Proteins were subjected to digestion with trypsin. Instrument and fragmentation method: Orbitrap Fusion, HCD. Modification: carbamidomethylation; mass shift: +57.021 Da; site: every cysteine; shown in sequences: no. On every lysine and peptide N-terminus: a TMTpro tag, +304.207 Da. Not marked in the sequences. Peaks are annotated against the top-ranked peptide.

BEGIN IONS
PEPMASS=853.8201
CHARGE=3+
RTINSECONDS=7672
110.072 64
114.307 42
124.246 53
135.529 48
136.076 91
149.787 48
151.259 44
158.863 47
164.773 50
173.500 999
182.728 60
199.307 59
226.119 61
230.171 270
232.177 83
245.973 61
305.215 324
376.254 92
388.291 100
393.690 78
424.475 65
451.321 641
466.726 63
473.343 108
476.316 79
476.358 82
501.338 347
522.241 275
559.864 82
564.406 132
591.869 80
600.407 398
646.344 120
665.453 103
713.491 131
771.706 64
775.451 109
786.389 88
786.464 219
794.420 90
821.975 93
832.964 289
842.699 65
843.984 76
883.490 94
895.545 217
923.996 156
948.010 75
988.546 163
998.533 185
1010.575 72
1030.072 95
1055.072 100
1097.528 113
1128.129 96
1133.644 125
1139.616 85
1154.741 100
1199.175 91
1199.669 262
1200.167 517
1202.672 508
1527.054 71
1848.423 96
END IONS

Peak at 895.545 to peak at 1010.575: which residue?
Difference 115.030, in line with aspartate (D) (residue mass 115.027).

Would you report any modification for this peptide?
No.

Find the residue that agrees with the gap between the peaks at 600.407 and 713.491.
Observed 113.084, residue mass 113.084, matched to leucine or isoleucine (L/I).

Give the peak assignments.
mz,ion
451.321,y1 +K
564.406,y2 +I
665.453,y3 +T
895.545,y5 +TE
1010.575,y6 +D
1139.616,y7 +E
786.464,y8 2+ +K
843.984,y9 2+ +D
923.996,y10 2+ +C
1030.072,y12 2+ +VI
501.338,b2 +PV
600.407,b3 +V
713.491,b4 +I
988.546,b6 +CD
775.451,b8 2+ +KE
832.964,b9 2+ +D
883.490,b10 2+ +T
948.010,b11 2+ +E
998.533,b12 2+ +T
1055.072,b13 2+ +I
473.343,a2
305.215,intact tag

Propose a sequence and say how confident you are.
PVVICDKEDTETIK
Confidence: 0.99

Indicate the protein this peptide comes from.
Glutamine--fructose-6-phosphate aminotransferase [isomerizing] 1 (Gfpt1, P47856), residues 632 to 645.

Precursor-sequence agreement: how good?
Using the theoretical m/z of 853.8222, one obtains an error of -2.4 ppm.

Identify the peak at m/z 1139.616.
m/z 1139.616 is y7: the last 7 residues (EDTETIK), charge 1+.